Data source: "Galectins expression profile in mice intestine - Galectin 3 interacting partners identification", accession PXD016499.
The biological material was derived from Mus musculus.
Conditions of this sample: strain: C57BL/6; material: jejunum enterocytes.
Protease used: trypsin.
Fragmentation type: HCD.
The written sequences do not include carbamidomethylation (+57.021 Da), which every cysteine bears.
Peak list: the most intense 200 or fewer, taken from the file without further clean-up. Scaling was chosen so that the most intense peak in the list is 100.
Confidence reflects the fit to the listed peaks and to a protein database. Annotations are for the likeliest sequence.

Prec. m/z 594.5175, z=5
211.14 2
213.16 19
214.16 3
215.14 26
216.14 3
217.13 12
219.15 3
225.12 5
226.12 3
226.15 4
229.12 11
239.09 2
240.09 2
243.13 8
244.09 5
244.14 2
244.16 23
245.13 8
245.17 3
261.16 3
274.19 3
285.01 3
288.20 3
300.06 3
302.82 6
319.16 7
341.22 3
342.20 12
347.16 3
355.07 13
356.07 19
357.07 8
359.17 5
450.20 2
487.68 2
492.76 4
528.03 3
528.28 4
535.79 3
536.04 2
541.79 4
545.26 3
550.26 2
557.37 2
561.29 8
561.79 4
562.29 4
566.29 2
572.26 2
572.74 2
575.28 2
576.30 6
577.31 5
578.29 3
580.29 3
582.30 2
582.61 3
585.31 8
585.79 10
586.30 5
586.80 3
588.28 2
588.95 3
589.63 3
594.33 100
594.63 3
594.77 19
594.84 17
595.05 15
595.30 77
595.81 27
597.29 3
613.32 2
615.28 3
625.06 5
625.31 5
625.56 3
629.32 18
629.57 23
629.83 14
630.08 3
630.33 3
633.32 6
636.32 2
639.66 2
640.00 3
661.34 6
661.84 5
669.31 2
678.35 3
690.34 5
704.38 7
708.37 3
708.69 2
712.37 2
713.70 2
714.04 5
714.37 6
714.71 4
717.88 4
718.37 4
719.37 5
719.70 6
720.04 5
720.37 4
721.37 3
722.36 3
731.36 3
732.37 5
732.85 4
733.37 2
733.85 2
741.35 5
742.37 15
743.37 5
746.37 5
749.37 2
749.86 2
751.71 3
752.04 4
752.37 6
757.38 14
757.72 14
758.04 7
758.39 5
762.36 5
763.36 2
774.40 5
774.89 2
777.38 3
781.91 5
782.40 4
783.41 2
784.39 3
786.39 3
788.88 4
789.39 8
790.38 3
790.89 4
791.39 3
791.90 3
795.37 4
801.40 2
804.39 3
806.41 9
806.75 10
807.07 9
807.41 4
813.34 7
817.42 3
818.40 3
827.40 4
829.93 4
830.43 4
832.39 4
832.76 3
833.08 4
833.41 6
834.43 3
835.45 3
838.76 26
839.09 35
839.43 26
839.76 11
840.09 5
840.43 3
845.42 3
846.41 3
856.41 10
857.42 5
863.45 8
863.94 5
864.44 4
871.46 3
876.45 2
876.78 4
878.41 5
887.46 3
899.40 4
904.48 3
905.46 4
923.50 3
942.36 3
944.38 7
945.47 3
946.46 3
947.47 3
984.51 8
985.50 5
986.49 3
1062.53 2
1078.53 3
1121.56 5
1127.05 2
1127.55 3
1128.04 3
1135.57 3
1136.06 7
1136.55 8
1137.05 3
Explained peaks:
244.16	y2 +PK
742.37	y7
856.41	y8 +N
984.51	y9 +K
492.76	y9^2+
1121.56	y10 +H
561.29	y10^2+
661.34	y12^2+ +SI
717.88	y13^2+ +L
781.91	y14^2+ +Q
863.45	y15^2+ +Y
719.37	y19^3+
1135.57	y20^2+ +N
757.38	y20^3+
806.41	y21^3+ +F
838.76	y22^3+ +P
876.45	y23^3+ +I
213.16	b2 +IV
342.20	b3 +E
226.15	y2-H2O
1127.05	y20-NH3^2+
359.17	internal PFN
245.17	y2 13C
561.79	y10^2+ 13C
562.29	y10^2+ 13C2
661.84	y12^2+ 13C
719.70	y19^3+ 13C
720.04	y19^3+ 13C2
720.37	y19^3+ 13C3
743.37	y7 13C
757.72	y20^3+ 13C
782.40	y14^2+ 13C
806.75	y21^3+ 13C
839.09	y22^3+ 13C
839.43	y22^3+ 13C2
839.76	y22^3+ 13C3
857.42	y8 13C
863.94	y15^2+ 13C
864.44	y15^2+ 13C2
876.78	y23^3+ 13C
1127.55	y20-NH3^2+ 13C
1136.06	y20^2+ 13C
Peptide candidates: {"IVEIPFNSTNKYQLSIHKNPNASEPK": "almost certain, 99%"}
Monoisotopic mass: 2967.5454 Da | Mass error: +1.9 ppm | Matched intensity: 28% | Bonds covered: 15 of 25 | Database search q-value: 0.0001 | From protein: Sodium/potassium-transporting ATPase subunit alpha-1 (Atp1a1, Q8VDN2) | Position in protein: 477-502 | Organism: Mus musculus | Neutral mass: 2967.551 Da